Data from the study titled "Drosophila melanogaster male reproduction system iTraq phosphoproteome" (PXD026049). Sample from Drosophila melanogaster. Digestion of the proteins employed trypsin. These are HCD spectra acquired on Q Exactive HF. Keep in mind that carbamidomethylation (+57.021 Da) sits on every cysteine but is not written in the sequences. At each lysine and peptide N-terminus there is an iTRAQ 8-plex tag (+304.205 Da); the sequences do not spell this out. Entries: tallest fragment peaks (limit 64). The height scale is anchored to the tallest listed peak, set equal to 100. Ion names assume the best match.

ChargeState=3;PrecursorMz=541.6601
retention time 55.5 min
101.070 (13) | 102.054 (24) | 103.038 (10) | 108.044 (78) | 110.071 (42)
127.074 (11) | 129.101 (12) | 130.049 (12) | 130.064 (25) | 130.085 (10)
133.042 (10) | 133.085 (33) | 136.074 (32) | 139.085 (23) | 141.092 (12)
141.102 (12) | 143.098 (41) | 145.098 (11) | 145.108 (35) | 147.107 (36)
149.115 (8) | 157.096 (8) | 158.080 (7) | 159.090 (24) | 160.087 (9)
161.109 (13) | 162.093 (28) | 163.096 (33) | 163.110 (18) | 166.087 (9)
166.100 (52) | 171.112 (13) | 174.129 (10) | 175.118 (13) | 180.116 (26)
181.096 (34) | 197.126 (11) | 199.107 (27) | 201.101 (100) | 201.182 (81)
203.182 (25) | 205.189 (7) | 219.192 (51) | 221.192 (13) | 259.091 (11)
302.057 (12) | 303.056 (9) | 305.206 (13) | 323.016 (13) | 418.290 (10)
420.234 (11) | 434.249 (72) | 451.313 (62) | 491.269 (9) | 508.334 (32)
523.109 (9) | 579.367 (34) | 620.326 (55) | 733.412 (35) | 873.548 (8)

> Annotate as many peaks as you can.
b1 at 434.25; y1 at 451.31; b2 at 620.33; b3 at 733.41; y3 at 579.37; y2 at 508.33; Imm-W at 159.09; Imm-E at 102.05; tag ion at 305.21

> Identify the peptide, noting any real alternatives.
EWIPTIAGK (prob. 0.99)